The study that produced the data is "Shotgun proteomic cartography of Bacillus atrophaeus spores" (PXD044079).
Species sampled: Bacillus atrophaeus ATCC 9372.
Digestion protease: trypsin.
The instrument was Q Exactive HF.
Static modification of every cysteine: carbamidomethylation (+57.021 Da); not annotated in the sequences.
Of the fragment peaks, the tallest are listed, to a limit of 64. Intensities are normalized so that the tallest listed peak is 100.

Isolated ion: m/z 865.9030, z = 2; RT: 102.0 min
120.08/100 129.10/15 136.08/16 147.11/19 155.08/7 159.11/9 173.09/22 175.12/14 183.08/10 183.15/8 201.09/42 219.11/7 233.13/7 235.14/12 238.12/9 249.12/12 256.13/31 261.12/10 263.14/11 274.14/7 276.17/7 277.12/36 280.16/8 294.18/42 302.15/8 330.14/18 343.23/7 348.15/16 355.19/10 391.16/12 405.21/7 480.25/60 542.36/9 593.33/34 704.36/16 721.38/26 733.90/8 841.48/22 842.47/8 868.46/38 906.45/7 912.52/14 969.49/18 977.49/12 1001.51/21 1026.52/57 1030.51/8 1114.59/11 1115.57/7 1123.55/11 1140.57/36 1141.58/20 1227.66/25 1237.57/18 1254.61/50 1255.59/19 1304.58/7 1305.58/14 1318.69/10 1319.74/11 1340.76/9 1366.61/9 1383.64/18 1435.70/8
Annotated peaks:
ion	m/z
y1	147.11
y2	294.18
y4	480.25
y5	593.33
y6	721.38
y7	868.46
y8	969.49
y9	1026.52
y10	1140.57
y11	1254.61
b2	201.09
b3	348.15
y1-H2O	129.10
y2-H2O	276.17
y3-H2O	405.21
y6-NH3	704.36
y12-NH3	1366.61
b2-H2O	183.08
b3-H2O	330.14
a2	173.09
int AF	219.11
int TF	249.12
int FE	277.12
int FEN	391.16
Imm-F	120.08
Suggested sequence: EAFENNGTFQLGEFK
How sure: confident, 99%
Modifications: none
Formula: C78H111N19O26
Calculated monoisotopic mass: 1729.7948 Da
Intensity explained: 60%
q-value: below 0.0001
Protein match: Dipeptidase PepV (BATR1942_12795, A0ABN3ZEQ4)
Precursor neutral mass: 1729.791 Da